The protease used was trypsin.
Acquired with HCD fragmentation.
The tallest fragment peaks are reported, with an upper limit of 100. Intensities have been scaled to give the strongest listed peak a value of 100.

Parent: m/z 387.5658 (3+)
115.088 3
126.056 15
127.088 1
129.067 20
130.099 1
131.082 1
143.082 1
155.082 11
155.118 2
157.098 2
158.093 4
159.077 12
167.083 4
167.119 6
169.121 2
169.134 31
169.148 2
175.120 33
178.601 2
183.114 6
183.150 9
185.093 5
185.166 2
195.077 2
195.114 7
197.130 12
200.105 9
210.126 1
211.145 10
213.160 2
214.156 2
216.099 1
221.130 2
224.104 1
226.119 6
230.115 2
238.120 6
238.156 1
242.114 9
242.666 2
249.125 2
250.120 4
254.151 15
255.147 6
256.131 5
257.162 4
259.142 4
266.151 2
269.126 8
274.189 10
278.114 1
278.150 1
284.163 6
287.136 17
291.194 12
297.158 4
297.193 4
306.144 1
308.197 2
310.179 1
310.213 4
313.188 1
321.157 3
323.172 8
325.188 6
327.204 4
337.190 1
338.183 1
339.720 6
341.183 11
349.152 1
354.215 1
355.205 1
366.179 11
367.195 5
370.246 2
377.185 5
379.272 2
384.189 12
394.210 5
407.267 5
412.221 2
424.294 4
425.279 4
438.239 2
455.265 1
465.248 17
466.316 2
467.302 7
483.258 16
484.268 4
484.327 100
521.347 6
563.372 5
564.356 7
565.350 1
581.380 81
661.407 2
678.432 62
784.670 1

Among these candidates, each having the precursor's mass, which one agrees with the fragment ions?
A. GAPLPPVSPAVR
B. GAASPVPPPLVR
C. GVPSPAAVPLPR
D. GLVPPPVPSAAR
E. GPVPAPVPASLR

Option B.

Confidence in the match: 0.99
Interpreted peaks:
int. AA-CO 115.088
b2 129.067
int. AS-CO 131.082
int. AA 143.082
int. SP-CO 157.098
y1-NH3 158.093
int. AS 159.077
int. SP-H2O 167.083
int. PP-CO 167.119
int. PV-CO 169.134
y1 175.120
int. PL-CO 183.150
int. SP 185.093
int. LV-CO 185.166
int. PP 195.114
int. PV 197.130
b3 200.105
int. PL 211.145
int. LV 213.160
int. AAS 230.115
int. ASP-H2O 238.120
y4^2 242.666
int. ASP 256.131
y2-NH3 257.162
a4 259.142
int. SPV-H2O 266.151
b4-H2O 269.126
y2 274.189
int. SPV 284.163
b4 287.136
y5^2 291.194
int. PPL 308.197
int. PLV 310.213
y6^2 339.720
b5-H2O 366.179
y3-NH3 370.246
b5 384.189
int. PPLV 407.267
a6 455.265
b6-H2O 465.248
y4-H2O 466.316
y4-NH3 467.302
b6 483.258
y4 484.327
y5-NH3 564.356
y5 581.380
y6-NH3 661.407
y6 678.432